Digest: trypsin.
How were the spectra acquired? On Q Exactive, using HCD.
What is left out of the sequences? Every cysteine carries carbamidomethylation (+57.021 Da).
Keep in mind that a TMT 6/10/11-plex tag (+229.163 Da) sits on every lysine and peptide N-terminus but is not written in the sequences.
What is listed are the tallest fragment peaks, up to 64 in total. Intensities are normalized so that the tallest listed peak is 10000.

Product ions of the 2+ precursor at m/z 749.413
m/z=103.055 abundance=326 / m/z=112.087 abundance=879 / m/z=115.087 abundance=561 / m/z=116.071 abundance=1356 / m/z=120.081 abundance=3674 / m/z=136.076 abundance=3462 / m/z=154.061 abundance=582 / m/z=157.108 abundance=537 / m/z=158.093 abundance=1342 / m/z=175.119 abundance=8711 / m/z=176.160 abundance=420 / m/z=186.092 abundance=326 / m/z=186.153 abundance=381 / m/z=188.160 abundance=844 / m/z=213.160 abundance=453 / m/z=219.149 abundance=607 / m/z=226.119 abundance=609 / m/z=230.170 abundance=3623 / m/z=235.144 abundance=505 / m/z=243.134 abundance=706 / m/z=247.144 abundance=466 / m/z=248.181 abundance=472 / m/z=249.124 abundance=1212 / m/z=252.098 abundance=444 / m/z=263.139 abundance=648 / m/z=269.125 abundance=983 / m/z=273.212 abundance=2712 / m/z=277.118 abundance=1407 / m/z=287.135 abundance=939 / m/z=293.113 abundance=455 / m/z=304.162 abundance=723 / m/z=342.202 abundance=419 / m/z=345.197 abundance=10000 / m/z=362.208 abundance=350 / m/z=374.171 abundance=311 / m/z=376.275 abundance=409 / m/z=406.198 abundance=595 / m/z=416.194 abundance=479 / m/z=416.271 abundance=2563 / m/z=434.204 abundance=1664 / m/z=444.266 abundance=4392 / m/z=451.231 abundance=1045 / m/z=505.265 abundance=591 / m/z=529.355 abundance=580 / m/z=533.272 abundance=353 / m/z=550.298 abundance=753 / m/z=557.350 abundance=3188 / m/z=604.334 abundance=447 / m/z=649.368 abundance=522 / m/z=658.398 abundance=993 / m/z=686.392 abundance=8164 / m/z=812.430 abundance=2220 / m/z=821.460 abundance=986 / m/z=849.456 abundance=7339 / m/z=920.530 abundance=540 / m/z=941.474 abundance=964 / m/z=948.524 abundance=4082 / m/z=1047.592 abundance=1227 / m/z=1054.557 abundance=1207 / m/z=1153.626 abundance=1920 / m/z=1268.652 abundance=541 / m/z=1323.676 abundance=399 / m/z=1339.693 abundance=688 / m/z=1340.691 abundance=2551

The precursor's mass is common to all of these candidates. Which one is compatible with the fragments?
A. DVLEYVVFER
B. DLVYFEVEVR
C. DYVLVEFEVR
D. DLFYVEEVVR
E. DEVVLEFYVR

A
A count of matched b and y ions gives 16 for A, 5 for B, 5 for C, 3 for D and 3 for E.

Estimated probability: 99%
Ion assignments:
m/z 112.087: imm(R-NH3)
m/z 120.081: imm(F)
m/z 136.076: imm(Y)
m/z 157.108: y1-H2O
m/z 158.093: y1-NH3
m/z 175.119: y1
m/z 213.160: int. VL
m/z 219.149: int. VF-CO
m/z 230.170: whole tag
m/z 235.144: int. YV-CO
m/z 243.134: int. LE
m/z 247.144: int. VF
m/z 249.124: int. FE-CO
m/z 263.139: int. YV
m/z 277.118: int. FE
m/z 287.135: y2-NH3
m/z 293.113: int. EY
m/z 304.162: y2
m/z 342.202: int. VLE
m/z 345.197: b1
m/z 362.208: int. YVV
m/z 406.198: int. LEY
m/z 416.271: a2
m/z 434.204: y3-NH3
m/z 444.266: b2
m/z 451.231: y3
m/z 505.265: int. VLEY
m/z 529.355: a3
m/z 533.272: y4-NH3
m/z 550.298: y4
m/z 557.350: b3
m/z 649.368: y5
m/z 658.398: a4
m/z 686.392: b4
m/z 812.430: y6
m/z 821.460: a5
m/z 849.456: b5
m/z 920.530: a6
m/z 941.474: y7
m/z 948.524: b6
m/z 1047.592: b7
m/z 1054.557: y8
m/z 1153.626: y9